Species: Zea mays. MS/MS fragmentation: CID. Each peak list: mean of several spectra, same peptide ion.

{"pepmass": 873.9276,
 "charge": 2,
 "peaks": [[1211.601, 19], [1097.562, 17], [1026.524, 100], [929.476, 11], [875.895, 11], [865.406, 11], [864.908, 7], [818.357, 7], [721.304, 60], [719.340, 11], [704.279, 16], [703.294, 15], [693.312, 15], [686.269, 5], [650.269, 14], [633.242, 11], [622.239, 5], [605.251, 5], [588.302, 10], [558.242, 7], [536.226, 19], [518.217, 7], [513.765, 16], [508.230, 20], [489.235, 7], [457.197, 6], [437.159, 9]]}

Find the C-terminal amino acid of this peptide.
R, arginine.

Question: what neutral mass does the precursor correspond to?
1745.841 Da, i.e. (m/z − 1.00728) × 2.

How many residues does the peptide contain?
The peptide is 16 residues long.

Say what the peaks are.
b4+ = 437.159, y4+ = 489.235, a5+ = 508.230, y9++ = 513.765, b5-H2O+ = 518.217, b5+ = 536.226, y5+ = 588.302, b6-NH3+ = 633.242, b6+ = 650.269, a7+ = 693.312, b7-H2O+ = 703.294, b7-NH3+ = 704.279, y6+ = 719.340, b7+ = 721.304, b8+ = 818.357, p-H2O++ = 864.908, p-NH3++ = 865.406, y8+ = 929.476, y9+ = 1026.524, y10+ = 1097.562, y11+ = 1211.601

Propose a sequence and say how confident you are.
YTDGVNAPPLMVENAR (prob. 0.99)